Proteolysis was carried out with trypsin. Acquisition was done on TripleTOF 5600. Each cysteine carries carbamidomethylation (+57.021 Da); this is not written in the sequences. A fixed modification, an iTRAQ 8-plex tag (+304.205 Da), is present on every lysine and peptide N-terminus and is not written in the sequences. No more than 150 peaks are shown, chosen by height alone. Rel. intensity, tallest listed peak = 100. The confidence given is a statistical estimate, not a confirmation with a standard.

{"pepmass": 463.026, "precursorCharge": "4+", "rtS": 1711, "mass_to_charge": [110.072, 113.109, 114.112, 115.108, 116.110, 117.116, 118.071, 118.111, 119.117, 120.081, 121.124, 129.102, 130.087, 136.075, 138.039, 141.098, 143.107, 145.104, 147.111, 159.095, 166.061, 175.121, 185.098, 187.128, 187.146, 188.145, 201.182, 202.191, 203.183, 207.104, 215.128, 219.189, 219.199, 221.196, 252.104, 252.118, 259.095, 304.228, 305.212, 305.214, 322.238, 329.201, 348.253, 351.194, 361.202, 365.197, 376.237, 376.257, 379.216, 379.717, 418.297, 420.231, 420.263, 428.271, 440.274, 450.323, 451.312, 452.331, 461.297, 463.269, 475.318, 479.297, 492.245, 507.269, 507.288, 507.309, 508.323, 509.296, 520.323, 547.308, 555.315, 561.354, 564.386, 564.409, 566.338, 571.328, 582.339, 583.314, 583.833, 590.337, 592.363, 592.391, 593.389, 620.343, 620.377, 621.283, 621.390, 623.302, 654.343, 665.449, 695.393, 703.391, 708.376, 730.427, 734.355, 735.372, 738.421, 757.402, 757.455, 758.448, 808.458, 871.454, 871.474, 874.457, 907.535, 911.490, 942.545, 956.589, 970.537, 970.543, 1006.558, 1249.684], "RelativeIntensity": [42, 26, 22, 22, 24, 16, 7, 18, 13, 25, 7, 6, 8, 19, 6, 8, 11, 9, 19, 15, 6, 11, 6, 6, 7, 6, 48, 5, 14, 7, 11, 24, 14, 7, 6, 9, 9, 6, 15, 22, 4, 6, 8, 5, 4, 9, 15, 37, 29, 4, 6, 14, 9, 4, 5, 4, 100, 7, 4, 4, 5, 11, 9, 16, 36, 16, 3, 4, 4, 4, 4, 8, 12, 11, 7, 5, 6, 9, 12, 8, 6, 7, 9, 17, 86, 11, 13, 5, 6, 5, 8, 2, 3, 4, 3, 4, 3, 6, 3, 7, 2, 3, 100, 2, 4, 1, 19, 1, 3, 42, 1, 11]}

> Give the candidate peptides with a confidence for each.
- AMLHNVLTTLK, probability 0.99

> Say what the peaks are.
  110.072 H immonium
  113.109 tag reporter
  114.112 tag reporter
  115.108 tag reporter
  116.110 tag reporter
  117.116 tag reporter
  118.111 tag reporter
  119.117 tag reporter
  305.212 intact tag
  348.253 a1
  376.257 b1
  379.216 b4²⁺
  379.717 b4²⁺ 13C
  451.312 y1
  479.297 a2
  507.288 b2
  564.409 y2
  583.833 b8-H2O²⁺
  592.391 a3
  620.377 b3
  665.449 y3
  871.474 b5
  942.545 a6
  970.543 b6

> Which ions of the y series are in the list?
y1, y2 and y3.

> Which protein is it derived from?
PRISE-like Rossmann-fold domain-containing protein (Ahy_A01g001050, A0A445ELX4), residues 103 to 113; number of other genes with the same peptide: 4.

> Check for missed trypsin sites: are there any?
None were missed.